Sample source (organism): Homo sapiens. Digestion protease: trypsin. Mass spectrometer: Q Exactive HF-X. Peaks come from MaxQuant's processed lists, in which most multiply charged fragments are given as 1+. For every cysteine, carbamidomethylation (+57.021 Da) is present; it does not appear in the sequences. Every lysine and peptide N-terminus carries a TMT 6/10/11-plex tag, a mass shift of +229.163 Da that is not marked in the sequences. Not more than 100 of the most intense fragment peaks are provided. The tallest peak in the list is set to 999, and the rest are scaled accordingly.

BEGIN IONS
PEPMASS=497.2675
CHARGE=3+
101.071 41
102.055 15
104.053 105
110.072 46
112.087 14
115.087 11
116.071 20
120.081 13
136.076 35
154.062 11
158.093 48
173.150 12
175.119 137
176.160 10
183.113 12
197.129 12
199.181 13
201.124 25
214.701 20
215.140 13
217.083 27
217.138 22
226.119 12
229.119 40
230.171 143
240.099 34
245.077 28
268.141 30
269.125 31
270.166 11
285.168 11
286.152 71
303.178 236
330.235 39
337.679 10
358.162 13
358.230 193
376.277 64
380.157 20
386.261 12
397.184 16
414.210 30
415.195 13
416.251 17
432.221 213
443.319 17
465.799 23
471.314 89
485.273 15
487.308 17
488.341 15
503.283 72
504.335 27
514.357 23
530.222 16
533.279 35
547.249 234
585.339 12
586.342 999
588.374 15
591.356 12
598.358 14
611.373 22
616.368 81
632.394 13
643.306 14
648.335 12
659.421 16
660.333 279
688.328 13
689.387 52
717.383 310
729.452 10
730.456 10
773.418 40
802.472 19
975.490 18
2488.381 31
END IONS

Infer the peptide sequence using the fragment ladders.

In neutral form, the 3+ precursor at m/z 497.2675 has a mass of 1488.781 Da.

The y ions, taken from the C-terminus, build up from water plus a proton (19.018):
y1 175.119: +156.101 = R
y2 303.178: +128.059 = Q
y3 432.221: +129.043 = E
y4 547.249: +115.028 = D
y5 660.333: +113.084 = L/I
y6 773.418: +113.085 = L/I
Going from the last y ion to the whole peptide (MH+): 716.37 = residues left unassigned

The b ladder begins at 1.007 (a proton) and is read from the N-terminus:
b1 358.230: +357.223 = Q with the terminal +229.16
b2 471.314: +113.084 = L/I
b3 586.342: +115.028 = D
b4 717.383: +131.041 = M

For the matched peptide, QLDMILDEQR, the calculated mass is 1488.781 Da. Telling L from I takes more than these masses.

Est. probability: 0.99
Assigned peaks:
101.071	Imm-Q
102.055	Imm-E
104.053	Imm-M
112.087	Imm-R-NH3
158.093	y1-NH3
175.119	y1
201.124	LD-CO internal
217.083	DE-CO internal
229.119	LD internal
230.171	tag ion
245.077	DE internal
285.168	y2-H2O
286.152	y2-NH3
303.178	y2
330.235	a1
358.162	LDE internal
358.230	b1
414.210	y3-H2O
415.195	y3-NH3
432.221	y3
443.319	a2
471.314	b2
530.222	y4-NH3
547.249	y4
586.342	b3
643.306	y5-NH3
660.333	y5
689.387	a4
717.383	b4
773.418	y6